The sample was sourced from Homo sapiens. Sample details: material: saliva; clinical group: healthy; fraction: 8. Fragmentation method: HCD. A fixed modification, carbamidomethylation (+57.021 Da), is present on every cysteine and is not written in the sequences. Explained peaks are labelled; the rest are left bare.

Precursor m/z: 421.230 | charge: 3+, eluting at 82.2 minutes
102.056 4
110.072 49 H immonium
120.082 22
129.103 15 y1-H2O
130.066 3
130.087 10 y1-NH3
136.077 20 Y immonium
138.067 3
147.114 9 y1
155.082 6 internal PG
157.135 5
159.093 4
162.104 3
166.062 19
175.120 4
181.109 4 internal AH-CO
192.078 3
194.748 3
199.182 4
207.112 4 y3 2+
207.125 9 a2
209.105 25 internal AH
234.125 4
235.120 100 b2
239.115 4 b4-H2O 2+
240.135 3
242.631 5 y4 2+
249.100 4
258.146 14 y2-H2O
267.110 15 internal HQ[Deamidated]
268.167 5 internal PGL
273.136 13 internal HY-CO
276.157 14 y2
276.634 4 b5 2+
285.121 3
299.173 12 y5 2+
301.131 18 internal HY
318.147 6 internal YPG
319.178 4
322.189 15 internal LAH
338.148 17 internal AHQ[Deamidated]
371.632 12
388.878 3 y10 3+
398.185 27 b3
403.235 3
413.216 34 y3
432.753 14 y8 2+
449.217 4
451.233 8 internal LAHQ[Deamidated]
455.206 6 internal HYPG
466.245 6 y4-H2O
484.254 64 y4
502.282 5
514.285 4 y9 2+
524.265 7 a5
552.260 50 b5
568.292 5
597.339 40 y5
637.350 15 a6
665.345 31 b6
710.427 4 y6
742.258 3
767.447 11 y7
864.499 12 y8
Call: PHYPGLLAHQ[Deamidated]K
P(correct): 99%
Molecular formula: C59H88N16O15; Bond coverage: 10 of 10